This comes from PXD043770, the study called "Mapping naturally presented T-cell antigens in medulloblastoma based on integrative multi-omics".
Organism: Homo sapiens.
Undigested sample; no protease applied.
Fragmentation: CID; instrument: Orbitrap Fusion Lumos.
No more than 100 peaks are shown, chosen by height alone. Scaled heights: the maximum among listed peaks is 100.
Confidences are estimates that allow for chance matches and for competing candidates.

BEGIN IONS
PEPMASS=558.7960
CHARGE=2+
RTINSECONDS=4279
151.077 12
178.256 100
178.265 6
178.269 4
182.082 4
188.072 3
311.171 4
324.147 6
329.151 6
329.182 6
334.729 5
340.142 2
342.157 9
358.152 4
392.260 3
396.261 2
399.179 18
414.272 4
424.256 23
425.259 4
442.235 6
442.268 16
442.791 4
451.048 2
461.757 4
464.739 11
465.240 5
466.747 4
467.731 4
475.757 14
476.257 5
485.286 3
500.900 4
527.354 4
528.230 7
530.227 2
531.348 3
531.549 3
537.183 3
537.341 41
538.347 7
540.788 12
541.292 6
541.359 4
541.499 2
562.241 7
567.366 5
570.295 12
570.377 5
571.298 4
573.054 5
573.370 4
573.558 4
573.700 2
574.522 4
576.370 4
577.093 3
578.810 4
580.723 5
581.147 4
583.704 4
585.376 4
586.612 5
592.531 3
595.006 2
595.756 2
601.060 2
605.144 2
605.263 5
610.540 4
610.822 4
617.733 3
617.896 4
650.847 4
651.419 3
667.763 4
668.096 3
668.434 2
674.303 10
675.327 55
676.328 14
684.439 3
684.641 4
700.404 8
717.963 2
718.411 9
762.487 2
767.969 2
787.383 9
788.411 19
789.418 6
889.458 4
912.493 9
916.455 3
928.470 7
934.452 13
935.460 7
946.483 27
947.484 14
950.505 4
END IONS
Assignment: GIGTLIYGHW
Match probability: 99%
Alternative assignments: none
Formula: C54H77N13O13
Calculated mass: 1115.5764 Da
Matched intensity: 44%
Bond coverage: 8 of 9
Source protein: NADH dehydrogenase [ubiquinone] 1 alpha subcomplex subunit 13 (NDUFA13, Q9P0J0)
Location: 39-48
Taxon: Homo sapiens
Observed mass: 1115.577 Da
Residues the ladder does not order: G1-I2
Ion assignments:
342.157  y2
399.179  y3
562.241  y4
675.327  y5
788.411  y6
889.458  y7
946.483  y8
329.182  b4
442.268  b5
718.411  b7
912.493  b9
324.147  y2-18
928.470  y8-18
464.739  y8-18^2+
311.171  b4-18
424.256  b5-18
537.341  b6-18
700.404  b7-18
414.272  a5
358.152  internal YGH
425.259  b5-18 isotope
465.240  y8-18^2+ isotope
538.347  b6-18 isotope
676.328  y5 isotope
789.418  y6 isotope
947.484  y8 isotope